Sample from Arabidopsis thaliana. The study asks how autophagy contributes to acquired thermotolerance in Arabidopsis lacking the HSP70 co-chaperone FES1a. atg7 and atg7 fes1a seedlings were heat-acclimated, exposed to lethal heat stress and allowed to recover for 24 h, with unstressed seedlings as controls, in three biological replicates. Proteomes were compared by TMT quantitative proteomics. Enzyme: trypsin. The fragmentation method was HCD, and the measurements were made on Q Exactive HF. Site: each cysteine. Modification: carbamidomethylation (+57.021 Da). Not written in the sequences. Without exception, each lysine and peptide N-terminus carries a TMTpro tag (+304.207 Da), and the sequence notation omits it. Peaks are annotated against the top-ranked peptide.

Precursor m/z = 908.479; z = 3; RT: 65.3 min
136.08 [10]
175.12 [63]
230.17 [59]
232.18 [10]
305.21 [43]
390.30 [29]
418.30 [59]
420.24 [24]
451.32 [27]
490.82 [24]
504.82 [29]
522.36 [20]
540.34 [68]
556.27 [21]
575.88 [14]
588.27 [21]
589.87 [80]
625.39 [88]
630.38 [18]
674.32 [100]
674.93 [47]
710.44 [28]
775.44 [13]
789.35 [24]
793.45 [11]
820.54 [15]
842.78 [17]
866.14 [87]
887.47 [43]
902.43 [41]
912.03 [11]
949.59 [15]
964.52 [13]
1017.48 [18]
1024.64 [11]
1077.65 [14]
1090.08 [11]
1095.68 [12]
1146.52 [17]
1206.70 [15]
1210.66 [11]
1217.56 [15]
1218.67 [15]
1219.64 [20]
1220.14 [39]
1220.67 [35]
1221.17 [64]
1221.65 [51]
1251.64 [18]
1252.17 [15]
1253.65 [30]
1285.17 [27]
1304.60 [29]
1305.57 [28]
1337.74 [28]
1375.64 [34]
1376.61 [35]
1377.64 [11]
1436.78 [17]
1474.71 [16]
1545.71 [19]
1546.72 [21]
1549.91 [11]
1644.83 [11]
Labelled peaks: 674.32 y6, 625.39 b7²⁺, 589.87 b6²⁺, 540.34 b5²⁺, 175.12 y1, 674.93 b8²⁺, 305.21 intact tag, 902.43 y8, 504.82 b4²⁺, 710.44 b9²⁺, 420.24 b1, 789.35 y7, 1546.72 y15+i, 1545.71 y15, 1210.66 b19²⁺
Top candidate: DKGVAVAVASAEDIDAANNER, 90%
Calculated monoisotopic mass: 2722.4383 Da | Explained intensity: 37% | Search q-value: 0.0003